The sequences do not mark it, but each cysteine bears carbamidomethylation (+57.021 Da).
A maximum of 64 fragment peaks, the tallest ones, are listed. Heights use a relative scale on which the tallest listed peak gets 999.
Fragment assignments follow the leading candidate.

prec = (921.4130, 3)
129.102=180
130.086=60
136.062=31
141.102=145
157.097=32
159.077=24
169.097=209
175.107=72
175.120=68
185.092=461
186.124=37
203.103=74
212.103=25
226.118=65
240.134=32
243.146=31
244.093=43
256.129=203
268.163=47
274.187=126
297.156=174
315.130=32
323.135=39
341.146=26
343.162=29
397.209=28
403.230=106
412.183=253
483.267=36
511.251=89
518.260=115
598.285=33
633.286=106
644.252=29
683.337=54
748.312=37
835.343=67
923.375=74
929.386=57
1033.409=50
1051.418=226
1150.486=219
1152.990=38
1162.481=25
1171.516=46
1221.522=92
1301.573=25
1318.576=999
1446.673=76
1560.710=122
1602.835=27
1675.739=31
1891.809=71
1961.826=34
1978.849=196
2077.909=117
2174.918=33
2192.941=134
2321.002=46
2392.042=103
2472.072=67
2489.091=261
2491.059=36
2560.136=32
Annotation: y1 = 175.120 | y2 = 274.187 | y3 = 403.230 | y4 = 518.260 | y5 = 633.286 | y6 = 748.312 | y7 = 835.343 | y9 = 1051.418 | y10 = 1150.486 | y11 = 1221.522 | y12 = 1318.576 | y13 = 1446.673 | y14 = 1560.710 | y15 = 1675.739 | y17 = 1891.809 | y18 = 1978.849 | y19 = 2077.909 | y20 = 2192.941 | y21 = 2321.002 | y22 = 2392.042 | y24 = 2560.136 | b2 = 203.103 | y9-18 = 1033.409 | y18-17 = 1961.826 | y20-18 = 2174.918 | y23-17 = 2472.072 | b2-18 = 185.092 | b3-18 = 256.129 | a2 = 175.107 | internal-AP-28 = 141.102 | internal-AP = 169.097 | internal-APA = 240.134 | internal-NK = 243.146 | internal-QD = 244.093 | internal-PAV = 268.163 | internal-PAQ = 297.156 | internal-AQD = 315.130 | internal-QDV = 343.162 | internal-PAVE = 397.209 | internal-PAQD = 412.183 | internal-PAQDV = 511.251 | internal-PAQDVS = 598.285
Match: TTAPAQDVSSEDNKPAVESSDDDEVR, 0.99
Formula: C110H176N32O51
Calculated monoisotopic mass: 2761.2162 Da
Cleavages seen: 21 of 25
Source protein: SFRICE_009896 (SFRICE_009896, A0A2H1WXX7)
Protein positions: 2327-2352
Species: Spodoptera frugiperda
Neutral mass: 2761.217 Da
Order not fixed by the main ion series: A3-P4, S10-E11, E18-S19

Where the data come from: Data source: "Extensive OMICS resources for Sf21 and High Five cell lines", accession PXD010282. Organisms in this study: Spodoptera frugiperda and Trichoplusia ni. Sample conditions: strain: Sf21; material: cells; extract: tryptic peptides, high pH reversed-phase prefractionated; method: MaxQuant Andromeda peak list, HCD FTMS. The proteins were cleaved with trypsin. These are deconvoluted peaks, so an ion of higher charge, the precursor included, can appear at its 1+ m/z.